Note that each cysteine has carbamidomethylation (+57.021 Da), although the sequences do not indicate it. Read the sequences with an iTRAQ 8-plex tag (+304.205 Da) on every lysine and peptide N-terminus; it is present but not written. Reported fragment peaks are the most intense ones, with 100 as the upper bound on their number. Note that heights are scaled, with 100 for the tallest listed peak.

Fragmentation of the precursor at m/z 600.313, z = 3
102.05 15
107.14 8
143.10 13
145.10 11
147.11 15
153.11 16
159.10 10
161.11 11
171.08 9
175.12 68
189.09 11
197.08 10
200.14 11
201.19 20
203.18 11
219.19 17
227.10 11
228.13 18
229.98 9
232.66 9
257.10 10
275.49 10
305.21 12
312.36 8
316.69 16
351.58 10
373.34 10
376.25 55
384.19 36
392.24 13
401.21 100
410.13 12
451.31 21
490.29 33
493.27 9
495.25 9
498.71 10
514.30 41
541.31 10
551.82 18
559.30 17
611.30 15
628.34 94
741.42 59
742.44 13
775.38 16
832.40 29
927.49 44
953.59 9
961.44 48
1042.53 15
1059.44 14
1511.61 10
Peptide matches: {"RS(+79.97)P(+15.99)WPM(+15.99)INILR": 0.75, "RS(+79.97)PWP(+15.99)M(+15.99)INILR": 0.20}
The fragments leave the site open.
Annotated peaks (best match):
imm(W) 159.10
y1 175.12
y3++ 201.19
y3-NH3 384.19
y3 401.21
b2-NH3 or y5-NH3 611.30
b2 or y5 628.34
b3 741.42
b3 13C 742.44
y6 775.38
b4 927.49
b9 1511.61

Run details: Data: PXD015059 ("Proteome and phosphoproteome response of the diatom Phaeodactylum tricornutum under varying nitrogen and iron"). Source species: Phaeodactylum tricornutum. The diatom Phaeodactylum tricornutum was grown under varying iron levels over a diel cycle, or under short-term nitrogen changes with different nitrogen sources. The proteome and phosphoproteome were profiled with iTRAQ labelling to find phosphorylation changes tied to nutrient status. The sample: material: cells; fraction: fraction 2. Tandem mass spectra were obtained on LTQ Orbitrap Velos. MS2 resolution: low (0.5 m/z tolerance).